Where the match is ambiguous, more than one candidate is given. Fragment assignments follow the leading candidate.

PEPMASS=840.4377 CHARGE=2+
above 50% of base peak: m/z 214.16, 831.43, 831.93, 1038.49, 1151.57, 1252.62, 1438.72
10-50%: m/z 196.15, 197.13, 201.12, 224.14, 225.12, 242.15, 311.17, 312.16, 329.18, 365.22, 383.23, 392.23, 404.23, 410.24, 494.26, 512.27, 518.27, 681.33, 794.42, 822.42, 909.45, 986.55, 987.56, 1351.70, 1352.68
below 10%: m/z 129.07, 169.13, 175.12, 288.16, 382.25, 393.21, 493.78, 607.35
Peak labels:
175.12: y1 +R
404.23: y4 +GAT
518.27: y5 +N
681.33: y6 +Y
794.42: y7 +L
909.45: y8 +D
1038.49: y9 +E
1151.57: y10 +L
1252.62: y11 +T
1351.70: y12 +V
1438.72: y13 +S
242.15: b2 +QL
329.18: b3 +S
224.14: b2-H2O
225.12: b2-NH3
311.17: b3-H2O
312.16: b3-NH3
410.24: b4-H2O
512.27: b5-NH3
214.16: a2
831.43: p-H2O++
129.07: internal GA
201.12: internal LS
288.16: internal SVT
831.93: p-H2O++ 13C
Possible sequences:
1. QLSVTLEDLYNGATR, 99%
Modified residues: none
Molecular formula: C72H118N20O26
Precursor error: +4.9 ppm
Explained intensity: 79%
Protein's organism: Homo sapiens
Observed mass: 1678.861 Da
Residues the ladder does not order: Q1-L2, G12-T14

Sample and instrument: Sampled organism(s): Homo sapiens. Precursor fragmentation: HCD.